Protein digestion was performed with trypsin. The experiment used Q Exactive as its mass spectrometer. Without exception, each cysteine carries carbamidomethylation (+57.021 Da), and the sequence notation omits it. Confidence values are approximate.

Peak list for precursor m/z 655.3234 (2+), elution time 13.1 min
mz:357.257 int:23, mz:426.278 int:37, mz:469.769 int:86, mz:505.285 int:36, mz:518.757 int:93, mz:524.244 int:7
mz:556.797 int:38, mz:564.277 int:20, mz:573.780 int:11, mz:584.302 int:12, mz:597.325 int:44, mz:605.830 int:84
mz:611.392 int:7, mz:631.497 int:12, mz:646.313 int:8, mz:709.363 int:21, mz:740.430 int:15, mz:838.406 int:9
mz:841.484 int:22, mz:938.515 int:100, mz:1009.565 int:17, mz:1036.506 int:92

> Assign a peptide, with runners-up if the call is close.
- TTAPTEGKS(ph)PLK (prob. 99%)

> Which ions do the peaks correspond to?
y4 524.244, y6 709.363, y7 838.406, y9 1036.506, y9^2 518.757, y6-H3PO4 611.392, y7-H3PO4 740.430, y8-H3PO4 841.484, y9-H3PO4^2 469.769, y10-H3PO4 1009.565, y10-H3PO4^2 505.285, parent-H2O^2 646.313

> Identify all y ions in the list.
y4, y6, y7 and y9.